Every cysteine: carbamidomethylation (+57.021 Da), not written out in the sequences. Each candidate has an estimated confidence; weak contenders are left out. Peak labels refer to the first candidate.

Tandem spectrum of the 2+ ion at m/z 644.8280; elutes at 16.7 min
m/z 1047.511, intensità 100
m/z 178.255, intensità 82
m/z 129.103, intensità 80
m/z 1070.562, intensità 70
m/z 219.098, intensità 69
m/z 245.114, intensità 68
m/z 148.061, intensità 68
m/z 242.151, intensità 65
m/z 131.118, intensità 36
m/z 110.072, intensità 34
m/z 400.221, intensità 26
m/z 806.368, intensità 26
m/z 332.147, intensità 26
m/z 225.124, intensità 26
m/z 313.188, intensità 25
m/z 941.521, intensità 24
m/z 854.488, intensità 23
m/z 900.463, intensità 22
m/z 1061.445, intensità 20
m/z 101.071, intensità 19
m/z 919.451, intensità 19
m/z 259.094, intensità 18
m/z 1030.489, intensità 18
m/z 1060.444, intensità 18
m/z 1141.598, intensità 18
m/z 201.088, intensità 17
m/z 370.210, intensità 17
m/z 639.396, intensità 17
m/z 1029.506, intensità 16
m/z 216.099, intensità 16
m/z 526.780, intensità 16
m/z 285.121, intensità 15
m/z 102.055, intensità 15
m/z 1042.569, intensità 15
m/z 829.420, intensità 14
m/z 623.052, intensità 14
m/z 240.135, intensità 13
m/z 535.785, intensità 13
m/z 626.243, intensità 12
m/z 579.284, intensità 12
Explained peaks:
mz,ion
101.071,imm Q
102.055,imm E
148.061,y1
201.088,y2-H2O
216.099,QS internal
219.098,y2
225.124,b2-NH3
242.151,b2
370.210,b3
526.780,b9-H2O²⁺
535.785,b9²⁺
579.284,y10-H2O²⁺
639.396,b5
806.368,y7
854.488,b7
919.451,y8
941.521,b8
1029.506,y9-H2O
1030.489,y9-NH3
1042.569,a9
1047.511,y9
1070.562,b9
1141.598,b10
Likeliest peptide: LQQLRQSSEAE
Probability correct: 99%
Chemical formula: C52H89N17O21 | Error: -0.3 ppm | Bond coverage: 8 of 10 | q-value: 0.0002 | From protein: Plectin (PLEC, Q15149) | Protein positions: 1559-1569 | Species: Homo sapiens

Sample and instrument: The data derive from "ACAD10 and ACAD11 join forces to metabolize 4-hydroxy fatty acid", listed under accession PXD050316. The analysed material came from Homo sapiens. The protease used was Glu-C. Precursors were fragmented using HCD; instrument: Orbitrap Fusion Lumos.